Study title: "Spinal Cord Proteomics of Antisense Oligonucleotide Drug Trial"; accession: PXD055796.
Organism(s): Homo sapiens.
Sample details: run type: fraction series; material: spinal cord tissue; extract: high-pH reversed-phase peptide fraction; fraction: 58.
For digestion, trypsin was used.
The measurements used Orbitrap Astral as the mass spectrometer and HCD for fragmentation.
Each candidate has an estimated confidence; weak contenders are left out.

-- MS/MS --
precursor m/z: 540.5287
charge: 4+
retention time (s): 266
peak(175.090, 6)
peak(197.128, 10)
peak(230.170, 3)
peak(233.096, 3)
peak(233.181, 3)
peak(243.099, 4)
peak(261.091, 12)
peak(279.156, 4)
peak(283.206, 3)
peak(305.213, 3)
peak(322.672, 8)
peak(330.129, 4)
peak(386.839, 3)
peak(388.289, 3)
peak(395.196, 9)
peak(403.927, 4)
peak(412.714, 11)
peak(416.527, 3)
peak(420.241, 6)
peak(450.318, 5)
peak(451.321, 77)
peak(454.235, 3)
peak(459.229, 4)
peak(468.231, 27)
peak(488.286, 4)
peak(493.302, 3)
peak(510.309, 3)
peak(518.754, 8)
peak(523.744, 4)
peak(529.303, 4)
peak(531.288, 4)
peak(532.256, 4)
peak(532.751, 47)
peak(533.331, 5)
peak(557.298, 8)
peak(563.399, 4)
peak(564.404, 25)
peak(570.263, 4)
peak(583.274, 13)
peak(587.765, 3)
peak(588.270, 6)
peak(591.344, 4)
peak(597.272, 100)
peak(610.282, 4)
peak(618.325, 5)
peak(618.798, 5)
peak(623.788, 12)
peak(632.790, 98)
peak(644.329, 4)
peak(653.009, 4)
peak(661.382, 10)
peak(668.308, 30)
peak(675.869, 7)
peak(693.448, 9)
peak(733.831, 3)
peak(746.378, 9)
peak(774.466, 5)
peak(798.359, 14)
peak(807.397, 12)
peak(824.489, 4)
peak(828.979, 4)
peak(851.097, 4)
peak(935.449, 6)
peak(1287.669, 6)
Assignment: (tmtpro)-DHSYQEEAAMELK(tmtpro) - firm
Mods: a TMTpro tag on the N-terminus and a TMTpro tag on K13 | Chemical formula: C81[13C]14H149N19[15N]4O31S | Calculated mass: 2158.0862 Da | Bonds covered: 12 of 12 | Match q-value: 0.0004 | From protein: Myelin-oligodendrocyte glycoprotein (MOG, Q16653) | Position in protein: 131-143 | Species: Homo sapiens | Precursor neutral mass: 2158.086 Da | Residues the ladder does not order: none
Ion assignments:
597.272 → b7++
632.790 → b8++
451.321 → y1
532.751 → b6++
668.308 → b9++
468.231 → b5++
564.404 → y2
798.359 → b11++
261.091 → int. ME
623.788 → b8-H2O++
807.397 → b4
693.448 → y3
395.196 → b4-H2O++
557.298 → b2
322.672 → b3++
420.241 → b1
935.449 → b5
588.270 → b7-H2O++
644.329 → b3
523.744 → b6-H2O++
529.303 → a2
459.229 → b5-H2O++
330.129 → int. EEA
824.489 → y4
279.156 → b2++
733.831 → b10++
233.096 → int. ME-CO
305.213 → tag ion